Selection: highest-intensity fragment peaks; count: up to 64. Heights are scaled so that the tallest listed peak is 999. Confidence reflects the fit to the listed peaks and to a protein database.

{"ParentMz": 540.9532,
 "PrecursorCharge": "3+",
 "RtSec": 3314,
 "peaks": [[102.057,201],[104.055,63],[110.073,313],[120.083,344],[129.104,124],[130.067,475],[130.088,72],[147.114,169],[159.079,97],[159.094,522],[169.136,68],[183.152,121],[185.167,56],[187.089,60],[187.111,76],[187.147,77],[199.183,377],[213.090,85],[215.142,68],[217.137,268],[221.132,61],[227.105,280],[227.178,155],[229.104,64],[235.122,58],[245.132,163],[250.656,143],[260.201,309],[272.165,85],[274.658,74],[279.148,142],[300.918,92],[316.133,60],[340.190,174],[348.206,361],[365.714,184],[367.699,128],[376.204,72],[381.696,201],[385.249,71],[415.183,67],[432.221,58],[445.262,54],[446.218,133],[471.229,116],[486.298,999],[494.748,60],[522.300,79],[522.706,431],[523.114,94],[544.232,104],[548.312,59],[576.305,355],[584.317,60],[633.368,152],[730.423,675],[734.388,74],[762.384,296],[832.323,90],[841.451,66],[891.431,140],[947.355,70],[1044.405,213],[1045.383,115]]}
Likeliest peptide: PIHPMWEPFPEIK, 0.99
Molecular formula: C79H113N17O18S
Theoretical neutral mass: 1619.8170 Da
Error: +12.8 ppm
Bond coverage: 9 of 12
Species: Carnobacterium maltaromaticum
Residues whose order the peaks leave open: P1-H3, P10-E11
Annotation: 102.057 [imm(E)] | 104.055 [imm(M)] | 110.073 [imm(H)] | 120.083 [imm(F)] | 129.104 [y(1)-H2O] | 130.088 [y(1)-NH3] | 147.114 [y(1)] | 159.094 [imm(W)] | 183.152 [a(2)] | 217.137 [int PF-CO] | 227.105 [int EP] | 229.104 [int PM] | 235.122 [int HP] | 245.132 [int PF] | 260.201 [y(2)] | 316.133 [int WE] | 340.190 [int PEI] | 348.206 [b(3)] | 365.714 [y(6)++] | 381.696 [b(6)++] | 415.183 [int PMW] | 445.262 [b(4)] | 446.218 [b(7)++] | 471.229 [int EPFP] | 486.298 [y(4)] | 494.748 [b(8)++] | 544.232 [int PMWE] | 548.312 [a(5)] | 576.305 [b(5)] | 584.317 [int PFPEI] | 633.368 [y(5)] | 730.423 [y(6)] | 734.388 [a(6)] | 762.384 [b(6)] | 841.451 [y(7)-H2O] | 891.431 [b(7)]

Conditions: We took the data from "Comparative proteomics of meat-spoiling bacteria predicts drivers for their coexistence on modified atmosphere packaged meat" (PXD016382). Sample details: material: bacterial cells; medium: meat simulation medium; time: exponential growth phase. Proteolytic enzyme: trypsin. Fragment spectra were generated by HCD and measured on Q Exactive HF-X.